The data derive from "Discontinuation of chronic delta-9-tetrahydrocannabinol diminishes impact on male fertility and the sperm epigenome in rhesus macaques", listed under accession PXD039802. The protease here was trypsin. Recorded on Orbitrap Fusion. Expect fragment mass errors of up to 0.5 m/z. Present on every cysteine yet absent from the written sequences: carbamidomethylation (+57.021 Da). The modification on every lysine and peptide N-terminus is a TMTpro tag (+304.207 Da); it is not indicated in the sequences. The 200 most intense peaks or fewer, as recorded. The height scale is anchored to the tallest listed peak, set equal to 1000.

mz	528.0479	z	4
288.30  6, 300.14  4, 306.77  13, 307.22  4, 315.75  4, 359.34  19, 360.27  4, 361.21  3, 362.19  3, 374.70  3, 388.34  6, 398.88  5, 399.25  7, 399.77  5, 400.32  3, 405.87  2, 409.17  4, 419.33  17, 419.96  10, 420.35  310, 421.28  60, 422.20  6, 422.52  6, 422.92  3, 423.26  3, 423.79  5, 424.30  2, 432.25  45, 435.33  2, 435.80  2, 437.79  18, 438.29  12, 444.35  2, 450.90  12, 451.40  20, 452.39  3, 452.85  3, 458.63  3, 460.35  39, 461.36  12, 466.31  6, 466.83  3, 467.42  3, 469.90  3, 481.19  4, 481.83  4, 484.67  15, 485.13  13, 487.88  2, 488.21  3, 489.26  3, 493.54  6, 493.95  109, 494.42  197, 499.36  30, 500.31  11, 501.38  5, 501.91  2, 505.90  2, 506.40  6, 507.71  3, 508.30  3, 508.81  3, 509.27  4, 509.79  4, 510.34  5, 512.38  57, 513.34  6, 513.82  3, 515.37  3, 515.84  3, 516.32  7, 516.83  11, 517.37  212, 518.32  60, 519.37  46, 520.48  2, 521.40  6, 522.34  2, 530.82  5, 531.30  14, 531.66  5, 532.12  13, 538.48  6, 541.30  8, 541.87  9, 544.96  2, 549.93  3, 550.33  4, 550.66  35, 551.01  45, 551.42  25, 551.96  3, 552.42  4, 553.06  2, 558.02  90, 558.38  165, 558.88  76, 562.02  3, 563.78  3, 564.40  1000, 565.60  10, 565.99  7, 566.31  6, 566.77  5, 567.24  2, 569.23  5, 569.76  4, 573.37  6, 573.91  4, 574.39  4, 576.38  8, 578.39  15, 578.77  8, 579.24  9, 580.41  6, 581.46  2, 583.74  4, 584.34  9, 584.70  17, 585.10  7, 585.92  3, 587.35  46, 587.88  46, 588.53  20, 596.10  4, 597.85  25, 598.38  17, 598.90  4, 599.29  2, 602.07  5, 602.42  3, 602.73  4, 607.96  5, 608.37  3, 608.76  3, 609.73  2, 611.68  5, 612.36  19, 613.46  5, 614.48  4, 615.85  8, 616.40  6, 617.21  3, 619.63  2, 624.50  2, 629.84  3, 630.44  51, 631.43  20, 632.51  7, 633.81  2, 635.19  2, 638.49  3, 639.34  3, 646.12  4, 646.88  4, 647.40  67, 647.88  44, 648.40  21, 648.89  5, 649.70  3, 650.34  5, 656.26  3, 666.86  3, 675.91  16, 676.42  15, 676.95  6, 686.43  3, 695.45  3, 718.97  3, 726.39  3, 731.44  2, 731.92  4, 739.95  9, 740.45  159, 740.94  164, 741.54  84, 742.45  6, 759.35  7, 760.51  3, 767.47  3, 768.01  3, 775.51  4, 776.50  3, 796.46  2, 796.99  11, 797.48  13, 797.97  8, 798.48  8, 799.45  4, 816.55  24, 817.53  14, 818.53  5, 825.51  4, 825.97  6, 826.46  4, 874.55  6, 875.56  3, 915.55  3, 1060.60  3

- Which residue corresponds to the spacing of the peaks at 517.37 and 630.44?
  That is a gap of 113.07, so it matches leucine or isoleucine (L/I) (residue mass 113.08).

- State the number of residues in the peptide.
  17 residues long.

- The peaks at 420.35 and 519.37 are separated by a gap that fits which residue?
  Peak-to-peak difference 99.02; matches valine (V), residue mass 99.07.

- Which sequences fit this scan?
  DVGPHRDLVGELGTALR
Chance of being right: 99%

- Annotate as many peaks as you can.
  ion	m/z
b1+	420.35
b1+ iso1	421.28
y4+	460.35
y4+ iso1	461.36
b11+++	494.42
y5-H2O+	499.36
y5-H2O+ iso1	500.31
y5+	517.37
y5+ iso1	518.32
b2+	519.37
b2+ iso1	520.48
b3-H2O+	558.38
y16+++	564.40
b8++	597.85
y6+	630.44
y6+ iso1	631.43
b9++	647.40
b11++	740.45
y8+	816.55
y8+ iso1	817.53

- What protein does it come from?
  Tissue alpha-L-fucosidase (FUCA1, F6Z3H3), residues 261 to 277; number of other genes with the same peptide: 1.

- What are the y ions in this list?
  y4, y5, y6, y8 and y16.

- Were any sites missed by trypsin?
  1; cleavage was missed after R6.

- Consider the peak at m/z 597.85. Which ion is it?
  What appears at m/z 597.85 is b8++, namely the first 8 residues (DVGPHRDL), charge 2+.